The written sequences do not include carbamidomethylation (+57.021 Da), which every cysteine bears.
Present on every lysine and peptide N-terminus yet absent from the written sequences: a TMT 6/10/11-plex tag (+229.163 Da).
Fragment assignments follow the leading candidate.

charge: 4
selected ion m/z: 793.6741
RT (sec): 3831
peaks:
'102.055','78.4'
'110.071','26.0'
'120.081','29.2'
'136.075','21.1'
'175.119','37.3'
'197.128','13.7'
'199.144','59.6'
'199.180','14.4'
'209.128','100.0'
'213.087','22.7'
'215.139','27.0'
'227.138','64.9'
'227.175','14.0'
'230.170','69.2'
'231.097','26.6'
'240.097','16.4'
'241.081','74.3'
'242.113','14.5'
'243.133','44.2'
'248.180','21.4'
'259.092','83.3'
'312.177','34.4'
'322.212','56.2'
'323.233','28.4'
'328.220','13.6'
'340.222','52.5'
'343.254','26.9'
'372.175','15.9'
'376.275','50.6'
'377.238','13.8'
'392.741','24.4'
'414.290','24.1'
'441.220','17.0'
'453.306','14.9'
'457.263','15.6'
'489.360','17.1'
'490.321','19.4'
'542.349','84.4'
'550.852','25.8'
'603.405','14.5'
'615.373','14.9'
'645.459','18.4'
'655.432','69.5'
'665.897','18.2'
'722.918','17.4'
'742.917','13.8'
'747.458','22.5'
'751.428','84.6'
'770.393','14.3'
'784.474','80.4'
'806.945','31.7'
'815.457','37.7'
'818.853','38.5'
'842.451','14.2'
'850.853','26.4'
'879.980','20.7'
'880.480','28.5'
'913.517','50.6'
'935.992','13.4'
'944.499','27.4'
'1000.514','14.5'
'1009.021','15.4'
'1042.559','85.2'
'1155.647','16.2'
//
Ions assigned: 376.275 [y1 +K]; 489.360 [y2 +L]; 645.459 [y3 +R]; 323.233 [y3++]; 550.852 [y7++]; 615.373 [y8++ +E]; 665.897 [y9++ +T]; 722.918 [y10++ +N]; 751.428 [y11++ +G]; 815.457 [y12++ +Q]; 879.980 [y13++ +E]; 944.499 [y14++ +E]; 1009.021 [y15++ +E]; 343.254 [b1 +I]; 414.290 [b2 +A]; 542.349 [b3 +Q]; 655.432 [b4 +L]; 784.474 [b5 +E]; 913.517 [b6 +E]; 1042.559 [b7 +E]; 1155.647 [b8 +L]; 742.917 [y11-NH3++]; 806.945 [y12-NH3++]; 935.992 [y14-NH3++]; 1000.514 [y15-NH3++]; 199.180 [int. LI-CO]; 213.087 [int. TE-H2O]; 215.139 [int. LE-CO]; 227.175 [int. LI]; 231.097 [int. TE]; 241.081 [int. EE-H2O]; 243.133 [int. LE]; 259.092 [int. EE]; 372.175 [int. LEE]; 457.263 [int. TELI]; 102.055 [imm E]; 230.170 [whole tag]; 880.480 [y13++ iso1]
Top candidate: IAQLEEELEEEQGNTELINDRLK, probability 99%
Elemental formula: C130[13C]8H229N33[15N]2O49
Calculated mass: 3170.6712 Da
Mass error: -1.2 ppm
Explained intensity: 64%
Bond coverage: 19 of 22
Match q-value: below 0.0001
From protein: Myosin-9 (Myh9, Q8VDD5)
Location: 1731-1753

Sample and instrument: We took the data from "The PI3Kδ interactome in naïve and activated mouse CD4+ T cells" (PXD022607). The sample material stems from Mus musculus. Experimental condition: material: CD4+ T cell blasts; extract: streptavidin affinity purification; mixed: p110δ-AviTag vs control pull-down, unstimulated vs TCR-stimulated. Enzymatic digestion was performed using trypsin. Fragment spectra were generated by HCD and measured on Q Exactive Plus.